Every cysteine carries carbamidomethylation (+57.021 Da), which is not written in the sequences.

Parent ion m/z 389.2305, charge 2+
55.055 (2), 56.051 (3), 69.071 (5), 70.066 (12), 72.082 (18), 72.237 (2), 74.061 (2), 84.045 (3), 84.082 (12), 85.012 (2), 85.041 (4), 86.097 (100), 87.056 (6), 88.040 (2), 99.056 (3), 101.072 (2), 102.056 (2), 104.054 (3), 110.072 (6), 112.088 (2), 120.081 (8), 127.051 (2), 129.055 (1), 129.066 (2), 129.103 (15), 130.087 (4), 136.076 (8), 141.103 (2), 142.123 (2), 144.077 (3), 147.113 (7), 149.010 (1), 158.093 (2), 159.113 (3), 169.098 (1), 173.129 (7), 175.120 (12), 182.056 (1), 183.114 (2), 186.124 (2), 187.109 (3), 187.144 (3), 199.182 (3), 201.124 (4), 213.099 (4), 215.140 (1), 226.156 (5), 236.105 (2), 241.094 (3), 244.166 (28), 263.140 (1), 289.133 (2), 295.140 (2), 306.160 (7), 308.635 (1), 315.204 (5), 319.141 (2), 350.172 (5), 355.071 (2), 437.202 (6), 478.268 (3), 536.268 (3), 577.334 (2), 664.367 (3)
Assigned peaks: [(147.113, "y1"), (244.166, "y2"), (315.204, "y3"), (478.268, "y4"), (577.334, "y5"), (664.367, "y6"), (201.124, "b2"), (129.103, "y1-H2O"), (130.087, "y1-NH3"), (226.156, "y2-H2O"), (183.114, "b2-H2O"), (173.129, "a2"), (141.103, "int. AP-CO"), (159.113, "int. SV-CO"), (169.098, "int. AP"), (187.109, "int. SV"), (263.140, "int. VY"), (350.172, "int. SVY"), (70.066, "Imm-P"), (72.082, "Imm-V"), (84.082, "Imm-K-NH3"), (86.097, "Imm-L/I"), (136.076, "Imm-Y")]
Assignment: ISVYAPK [0.99]
Mods: none; Chemical formula: C37H60N8O10; Theoretical neutral mass: 776.4432 Da; Error: +4.1 ppm; Explained intensity: 66%; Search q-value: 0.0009; Neutral mass: 776.446 Da

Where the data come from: Species in the dataset: Candidatus Kuenenia stuttgartensis and Candidatus Brocadia sapporoensis. The sample: material: enrichment culture biomass. Peptides were produced with trypsin as the protease. Acquisition details: instrument Q Exactive, fragmentation HCD.